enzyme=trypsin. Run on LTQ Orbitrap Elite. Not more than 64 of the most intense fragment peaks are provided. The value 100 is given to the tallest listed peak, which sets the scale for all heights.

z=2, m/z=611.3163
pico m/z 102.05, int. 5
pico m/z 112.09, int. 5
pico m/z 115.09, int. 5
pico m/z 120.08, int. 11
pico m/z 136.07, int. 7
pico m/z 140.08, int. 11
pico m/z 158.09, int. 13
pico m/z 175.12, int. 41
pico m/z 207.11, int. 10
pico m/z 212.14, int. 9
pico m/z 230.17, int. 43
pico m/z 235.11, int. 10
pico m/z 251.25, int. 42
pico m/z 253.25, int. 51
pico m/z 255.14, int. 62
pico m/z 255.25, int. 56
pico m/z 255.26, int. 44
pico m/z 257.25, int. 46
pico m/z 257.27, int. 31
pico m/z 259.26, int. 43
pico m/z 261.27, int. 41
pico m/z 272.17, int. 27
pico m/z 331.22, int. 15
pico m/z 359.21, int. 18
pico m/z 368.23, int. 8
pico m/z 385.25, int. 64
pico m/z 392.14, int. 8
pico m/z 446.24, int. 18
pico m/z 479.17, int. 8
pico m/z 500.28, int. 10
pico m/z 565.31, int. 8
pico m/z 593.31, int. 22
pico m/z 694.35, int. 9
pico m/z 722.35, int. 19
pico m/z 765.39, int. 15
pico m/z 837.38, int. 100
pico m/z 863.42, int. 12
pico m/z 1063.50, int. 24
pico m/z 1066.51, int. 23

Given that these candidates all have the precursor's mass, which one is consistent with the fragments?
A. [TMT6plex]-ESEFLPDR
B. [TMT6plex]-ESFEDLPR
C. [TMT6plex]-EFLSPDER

Answer: B
In terms of matched b and y ions, the counts are 6 for A, 10 for B and 3 for C.

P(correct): 99%
Interpreted peaks: 102.05 -> immonium E | 112.09 -> immonium R-NH3 | 120.08 -> immonium F | 158.09 -> y1-NH3 | 175.12 -> y1 | 207.11 -> int. SF-CO | 230.17 -> intact tag | 235.11 -> int. SF | 255.14 -> y2-NH3 | 272.17 -> y2 | 331.22 -> a1 | 359.21 -> b1 | 368.23 -> y3-NH3 | 385.25 -> y3 | 392.14 -> int. FED | 446.24 -> b2 | 479.17 -> int. SFED | 500.28 -> y4 | 565.31 -> a3 | 593.31 -> b3 | 694.35 -> a4 | 722.35 -> b4 | 837.38 -> b5 | 863.42 -> y7